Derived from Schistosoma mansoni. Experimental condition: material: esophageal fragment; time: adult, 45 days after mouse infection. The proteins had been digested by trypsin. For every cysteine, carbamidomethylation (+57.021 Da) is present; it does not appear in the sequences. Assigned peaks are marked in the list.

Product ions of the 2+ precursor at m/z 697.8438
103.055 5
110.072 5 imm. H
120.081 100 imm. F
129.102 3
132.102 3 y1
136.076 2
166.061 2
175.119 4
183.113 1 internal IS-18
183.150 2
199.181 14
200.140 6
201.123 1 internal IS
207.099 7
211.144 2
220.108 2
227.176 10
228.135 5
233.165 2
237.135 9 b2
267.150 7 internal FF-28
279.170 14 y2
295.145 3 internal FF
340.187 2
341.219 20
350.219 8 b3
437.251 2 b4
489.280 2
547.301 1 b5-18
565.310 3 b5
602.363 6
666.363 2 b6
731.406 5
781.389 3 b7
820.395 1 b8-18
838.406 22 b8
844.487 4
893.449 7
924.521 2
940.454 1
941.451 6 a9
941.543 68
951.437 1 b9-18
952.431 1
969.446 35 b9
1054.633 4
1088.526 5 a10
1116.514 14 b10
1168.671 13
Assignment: VHISQTDGMFFL (very strong)
Modified residues: none
Elemental formula: C64H95N15O18S
Bond coverage: 10 of 11
Source protein: Eukaryotic translation initiation factor 2c,putative (A0A5K4EIZ2)
Organism: Schistosoma mansoni
Order taken from the database: V1-H2
Likely also present: LINLPLELSNIR (2+), giving 175.12 -> y1, 227.18 -> b2, 341.22 -> b3, 489.28 -> y4, 602.36 -> y5, 731.41 -> y6, 844.49 -> y7, 941.54 -> y8, 1054.63 -> y9, 1168.67 -> y10